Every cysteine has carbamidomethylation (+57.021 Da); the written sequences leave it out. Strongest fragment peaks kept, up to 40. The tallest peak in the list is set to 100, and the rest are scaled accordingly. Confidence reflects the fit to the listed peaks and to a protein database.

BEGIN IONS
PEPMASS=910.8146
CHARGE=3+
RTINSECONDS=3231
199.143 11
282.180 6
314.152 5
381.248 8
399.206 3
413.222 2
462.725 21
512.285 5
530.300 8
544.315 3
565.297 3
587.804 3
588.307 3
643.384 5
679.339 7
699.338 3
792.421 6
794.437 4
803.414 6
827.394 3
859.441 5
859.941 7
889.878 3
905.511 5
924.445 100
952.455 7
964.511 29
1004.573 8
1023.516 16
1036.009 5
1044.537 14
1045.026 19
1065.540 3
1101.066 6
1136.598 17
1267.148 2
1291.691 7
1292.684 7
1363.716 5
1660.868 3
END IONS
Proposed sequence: VVMSLLCPIGPEANILVPGAVQCHR, probability 0.99
Mods: only the fixed ones
Chemical formula: C119H200N34O33S3
Precursor mass error: +1.5 ppm
Intensity explained: 68%
Protein match: Glutamate synthase [NADH] (NEZAVI_LOCUS211, A0A9P0E2J6)
Location: 559-583
Annotated peaks: b2 at 199.143 | b4-H2O at 399.206 | y8 2+ at 462.725 | b5-H2O at 512.285 | b5 at 530.300 | internal PIGPEA at 565.297 | b6 at 643.384 | y5 at 699.338 | b7 at 803.414 | y7 at 827.394 | y16 2+ at 859.441 | y16 2+ M+1 at 859.941 | y8 at 924.445 | y18 2+ at 964.511 | y9 at 1023.516 | y19-NH3 2+ at 1036.009 | y20 2+ at 1101.066 | y10 at 1136.598 | y12 at 1363.716 | y15 at 1660.868

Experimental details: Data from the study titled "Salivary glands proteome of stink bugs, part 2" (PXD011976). Derived from Nezara viridula. Experimental condition: material: salivary glands; sex and stage: mature female; extract: soluble protein extract, trypsin digest. For digestion, trypsin was used. MS instrument: Q Exactive Plus.